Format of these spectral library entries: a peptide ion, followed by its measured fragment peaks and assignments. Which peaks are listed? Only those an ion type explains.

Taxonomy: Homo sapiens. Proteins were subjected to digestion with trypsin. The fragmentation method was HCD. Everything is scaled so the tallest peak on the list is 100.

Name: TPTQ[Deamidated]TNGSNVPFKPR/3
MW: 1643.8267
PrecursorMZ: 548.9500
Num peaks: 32
120.081 2 imm F
171.113 14 a2
175.119 4 y1
181.097 2 b2-H2O
199.108 11 b2
202.082 1 internal SN
203.103 4 internal TQ[Deamidated]-CO
213.087 1 internal TQ[Deamidated]-H2O
217.134 4 internal PF-CO
231.098 4 internal TQ[Deamidated]
245.130 3 internal PF
255.145 3 y2-NH3
272.172 15 y2
300.156 2 b3
310.141 2 internal PTQ[Deamidated]-H2O
328.151 2 internal PTQ[Deamidated]
373.224 3 internal PFK
400.267 7 y3
411.189 2 b4-H2O
429.199 4 b4
512.235 2 b5-H2O
547.336 12 y4
626.277 1 b6-H2O
627.364 4 y5-NH3
644.389 100 y5
701.312 3 b7
743.459 4 y6
770.331 6 b8-H2O
788.347 3 b8
857.502 4 y7
884.375 8 b9-H2O
902.387 9 b9
Conf.: 95%

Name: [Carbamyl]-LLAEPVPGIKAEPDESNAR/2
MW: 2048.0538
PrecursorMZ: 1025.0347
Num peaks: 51
129.102 13 a1
155.082 7 internal PG
157.097 18 b1
169.134 11 internal PV-CO
175.119 3 y1
185.128 5 internal LA
197.129 6 internal PV
201.087 9 internal AE
242.186 3 a2
268.165 9 internal PGI
270.181 68 b2
294.181 2 internal PVP
298.140 8 internal AEP
314.171 15 internal LAE
341.218 54 b3
351.203 3 internal PVPG
396.260 10 internal PGIK
397.207 2 internal AEPV
411.223 5 internal LAEP
447.230 11 y4
464.286 3 internal PVPGI
467.297 3 internal PGIKA
470.260 15 b4
558.261 2 y5-H2O
558.767 9 y10(2+)
576.273 28 y5
596.340 10 internal PGIKAE
643.817 3 y12(2+)
683.341 2 y13-H2O(2+)
692.346 74 y13(2+)
741.880 2 y14(2+)
788.353 41 y7
790.407 18 y15(2+)
845.920 4 y16-H2O(2+)
854.928 2 y16(2+)
899.381 2 y8-H2O
917.395 16 y8
946.988 5 y18(2+)
988.432 26 y9
1016.524 8 precursor-NH3(2+)
1116.528 20 y10
1229.604 3 y11
1286.631 8 y12
1365.669 3 y13-H2O
1366.663 5 y13-NH3
1383.685 100 y13
1482.751 8 y14
1562.780 3 y15-NH3
1579.806 61 y15
1708.849 6 y16
1779.884 3 y17
Conf.: 99%

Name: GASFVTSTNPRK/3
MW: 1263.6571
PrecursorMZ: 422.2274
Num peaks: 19
120.081 43 imm F
129.066 39 b2
129.103 33 y1-H2O
130.087 15 y1-NH3
147.113 20 y1
198.088 5 b3-H2O
216.098 13 b3
334.178 7 internal SFV
383.241 6 y3-NH3
400.268 34 y3
402.224 6 y7(2+)
451.756 6 y8(2+)
497.284 8 y4-NH3
514.312 20 y4
615.360 27 y5
702.391 61 y6
786.414 6 y7-NH3
803.439 100 y7
902.506 27 y8
Conf.: 99%

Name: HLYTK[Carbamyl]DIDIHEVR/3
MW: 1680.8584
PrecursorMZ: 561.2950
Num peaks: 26
110.072 100 imm H
136.076 18 imm Y
175.119 32 y1
201.124 13 internal DI-CO
223.156 58 a2
229.118 6 internal DI
237.123 8 internal YT-CO
249.159 9 internal LY-CO
251.151 64 b2
265.118 6 internal YT
274.188 33 y2
277.156 7 internal LY
366.178 3 internal DIH
396.204 14 b3-H2O
403.232 26 y3
414.215 8 b3
497.254 5 b4-H2O
515.267 4 b4
540.291 50 y4
653.375 27 y5
768.401 38 y6
784.362 12 b6-NH3
801.390 7 b6
881.487 13 y7
996.513 22 y8
1029.499 5 b8
Conf.: 99%

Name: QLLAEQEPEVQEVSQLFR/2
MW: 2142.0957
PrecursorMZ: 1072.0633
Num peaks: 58
175.120 5 y1
185.129 3 internal LA
201.088 9 internal AE
214.156 15 a2
224.141 6 b2-H2O
225.124 3 b2-NH3
227.104 3 internal EP
240.099 6 internal EQ-H2O
242.151 19 b2
258.110 11 internal EQ
314.172 5 internal LAE
322.189 6 y2
326.173 3 internal PEV
329.148 7 internal AEQ
337.225 6 b3-H2O
338.208 20 b3-NH3
355.236 22 b3
369.142 4 internal EQE-H2O
387.152 3 internal EQE
408.263 5 b4-H2O
409.247 13 b4-NH3
426.274 7 b4
435.274 6 y3
442.232 7 internal LAEQ
458.191 4 internal AEQE
537.307 6 b5-H2O
538.294 7 b5-NH3
555.319 8 b5
563.333 4 y4
583.274 3 internal PEVQE
650.366 18 y5
665.370 3 b6-H2O
666.355 10 y11(2+)
683.375 5 b6
749.434 10 y6
794.408 6 b7-H2O
795.396 12 b7-NH3
812.418 8 b7
878.476 9 y7
1006.537 16 y8
1063.058 12 precursor-H2O(2+)
1063.556 24 precursor-NH3(2+)
1105.603 9 y9
1234.656 4 y10
1314.685 3 y11-NH3
1331.703 100 y11
1442.740 3 y12-H2O
1443.739 3 y12-H2O isotope
1460.746 21 y12
1461.747 22 y12 isotope
1571.788 7 y13-NH3
1588.808 14 y13
1589.807 16 y13 isotope
1717.850 12 y14
1718.851 14 y14 isotope
1788.888 11 y15
1789.886 15 y15 isotope
1901.979 4 y16
Conf.: 99%